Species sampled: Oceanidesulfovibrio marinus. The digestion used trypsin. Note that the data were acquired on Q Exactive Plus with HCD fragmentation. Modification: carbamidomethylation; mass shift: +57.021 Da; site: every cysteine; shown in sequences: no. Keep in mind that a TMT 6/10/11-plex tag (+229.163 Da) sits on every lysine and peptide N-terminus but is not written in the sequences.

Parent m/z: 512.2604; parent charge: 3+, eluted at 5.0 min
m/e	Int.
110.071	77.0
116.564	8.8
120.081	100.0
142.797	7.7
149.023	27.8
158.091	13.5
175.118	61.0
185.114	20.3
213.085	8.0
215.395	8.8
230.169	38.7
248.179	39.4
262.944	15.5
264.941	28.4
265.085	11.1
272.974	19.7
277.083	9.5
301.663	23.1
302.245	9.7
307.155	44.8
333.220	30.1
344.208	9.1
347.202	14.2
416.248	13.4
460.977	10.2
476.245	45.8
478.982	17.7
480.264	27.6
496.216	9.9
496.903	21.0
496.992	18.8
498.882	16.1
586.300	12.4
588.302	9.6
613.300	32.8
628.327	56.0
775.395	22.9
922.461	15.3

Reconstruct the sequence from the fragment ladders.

The precursor, m/z 512.2604 with charge state 3+, has neutral mass 1533.759 Da.

Reading the y ions from the C-terminus, with water plus a proton (19.018) as the start:
y1 175.118: +156.100 = R
y3 347.202: +172.084 = a gap (could be A + T, in either order)
y4 476.245: +129.043 = E
y5 613.300: +137.055 = H
Between the last y ion and the whole peptide (MH+): 921.47 = a gap that this step does not resolve

b series, read from the N-terminus, starting from a proton (1.007):
b1 416.248: +415.241 = W with the terminal +229.16
b3 628.327: +212.079 = a gap (could be D + P, in either order)
b4 775.395: +147.068 = F
b5 922.461: +147.066 = F

These singly charged ions give only part of the sequence: W(212.079 Da)FFHE(172.084 Da)R.

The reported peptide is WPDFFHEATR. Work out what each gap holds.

212.079: PD, 212.080 by calculation
172.084: AT, 172.085 by calculation
Peptide mass: 1533.757 Da (calculated).

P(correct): 99%
Ion assignments: imm(H) 110.071 | imm(F) 120.081 | y1-NH3 158.091 | y1 175.118 | PD internal 213.085 | whole tag 230.169 | y5++ 307.155 | y3 347.202 | b1 416.248 | y4 476.245 | y5 613.300 | b3 628.327 | b4 775.395 | b5 922.461